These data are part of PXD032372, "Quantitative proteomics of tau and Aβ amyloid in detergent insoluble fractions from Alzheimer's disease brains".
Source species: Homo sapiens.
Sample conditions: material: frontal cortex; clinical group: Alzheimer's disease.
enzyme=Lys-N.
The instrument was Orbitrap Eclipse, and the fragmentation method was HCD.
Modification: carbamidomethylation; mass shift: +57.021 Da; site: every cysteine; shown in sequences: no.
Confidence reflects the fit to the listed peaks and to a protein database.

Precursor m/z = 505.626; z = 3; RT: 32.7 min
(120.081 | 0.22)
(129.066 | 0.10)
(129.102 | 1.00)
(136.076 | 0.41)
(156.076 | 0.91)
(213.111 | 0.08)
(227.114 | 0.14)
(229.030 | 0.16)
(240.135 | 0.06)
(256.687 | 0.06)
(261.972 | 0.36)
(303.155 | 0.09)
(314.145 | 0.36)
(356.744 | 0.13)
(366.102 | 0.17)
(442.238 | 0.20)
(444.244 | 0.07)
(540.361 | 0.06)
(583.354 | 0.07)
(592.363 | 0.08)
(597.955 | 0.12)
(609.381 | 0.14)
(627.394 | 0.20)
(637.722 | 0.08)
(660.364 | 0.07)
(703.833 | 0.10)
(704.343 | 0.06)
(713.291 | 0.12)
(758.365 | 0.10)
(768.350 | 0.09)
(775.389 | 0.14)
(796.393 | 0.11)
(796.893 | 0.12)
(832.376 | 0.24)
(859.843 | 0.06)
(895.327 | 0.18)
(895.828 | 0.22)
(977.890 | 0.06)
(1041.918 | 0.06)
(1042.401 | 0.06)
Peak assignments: y6 660.364 | y7 775.389 | b5 540.361 | b6 627.394 | b11++ 592.363 | y3-H2O 314.145 | y7-NH3 758.365 | b6-H2O 609.381 | b11-H2O++ 583.354
Top hit: KRALASIDSKLNQA
Chance of being right: 90%
Modified residues: none; Elemental formula: C64H115N21O21; Protein match: Vinculin (VCL, P18206); Residues: 267-280; Protein's organism: Homo sapiens; Neutral mass: 1513.856 Da; Residues the ladder does not order: K1-A5, S9-L11, N12-A14